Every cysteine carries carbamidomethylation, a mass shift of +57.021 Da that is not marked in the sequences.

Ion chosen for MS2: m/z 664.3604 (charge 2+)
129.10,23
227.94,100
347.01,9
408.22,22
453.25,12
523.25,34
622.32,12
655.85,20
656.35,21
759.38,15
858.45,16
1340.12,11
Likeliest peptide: QNKVVHVN[Deamidated]GFGK
Confidence in the match: 90%
Lower-ranked matches: none close
PTMs: deamidation on N8 | Chemical formula: C59H94N18O17 | Theoretical neutral mass: 1326.7044 Da | Error: +1.4 ppm | Cleavages seen: 5 of 11 | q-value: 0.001 | Taxon: Mus musculus | Observed mass: 1326.706 Da
Ion assignments: 129.10 [y1-H2O]; 408.22 [y4]; 453.25 [b4-NH3]; 523.25 [y5]; 622.32 [y6]; 655.85 [precursor-NH3^2+]; 656.35 [precursor-NH3^2+ 13C]; 759.38 [y7]; 858.45 [y8]

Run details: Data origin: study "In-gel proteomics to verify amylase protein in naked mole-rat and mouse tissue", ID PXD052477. Species in the dataset: Mus musculus and Heterocephalus glaber. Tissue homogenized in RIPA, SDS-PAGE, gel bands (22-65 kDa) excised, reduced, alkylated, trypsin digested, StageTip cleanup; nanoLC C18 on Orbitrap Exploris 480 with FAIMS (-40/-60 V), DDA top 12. Sample conditions: extract: in-gel tryptic digest. For digestion, trypsin was used. Data were collected with HCD fragmentation on Orbitrap Exploris 480.